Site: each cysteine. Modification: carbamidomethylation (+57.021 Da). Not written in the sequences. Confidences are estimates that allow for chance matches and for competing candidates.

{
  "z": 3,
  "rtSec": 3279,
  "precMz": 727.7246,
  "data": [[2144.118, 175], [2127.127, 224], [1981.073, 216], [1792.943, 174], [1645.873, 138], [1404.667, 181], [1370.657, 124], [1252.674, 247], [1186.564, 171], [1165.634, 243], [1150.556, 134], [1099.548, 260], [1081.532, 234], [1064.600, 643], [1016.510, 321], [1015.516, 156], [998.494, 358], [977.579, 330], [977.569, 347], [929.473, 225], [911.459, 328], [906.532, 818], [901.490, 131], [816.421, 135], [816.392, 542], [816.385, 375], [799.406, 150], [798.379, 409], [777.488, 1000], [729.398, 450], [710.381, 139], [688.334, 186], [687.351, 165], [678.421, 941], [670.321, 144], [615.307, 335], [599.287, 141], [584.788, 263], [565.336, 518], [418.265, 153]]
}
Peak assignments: y4 (418.265); y5 (565.336); b6-H2O (670.321); y6 (678.421); b6 (688.334); internal-PKFDQL (729.398); y7 (777.488); b7-H2O (798.379); b7 (816.392); y8 (906.532); b8-H2O (911.459); b8 (929.473); y9 (977.569); b9-H2O (998.494); b9 (1016.510); y10 (1064.600); b10-H2O (1099.548); y12 (1252.674); b13 (1404.667); y18 (1981.073)
Possible identities:
* EAPKFDQLSTSAEVLFTGIK (99%)
Modifications: none; Formula: C99H157N23O32; Explained intensity: 68%; Source protein: ATP synthase subunit beta (atpD, A0A3M7L8I3); Observed mass: 2180.152 Da

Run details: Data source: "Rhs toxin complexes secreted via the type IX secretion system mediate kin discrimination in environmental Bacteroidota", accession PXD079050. Source organism: Chryseobacterium nematophagum. Conditions of this sample: material: culture supernatant (secreted proteins); time: overnight culture; extract: TCA precipitation. Peptides were produced with trypsin as the protease. Spectra from timsTOF HT.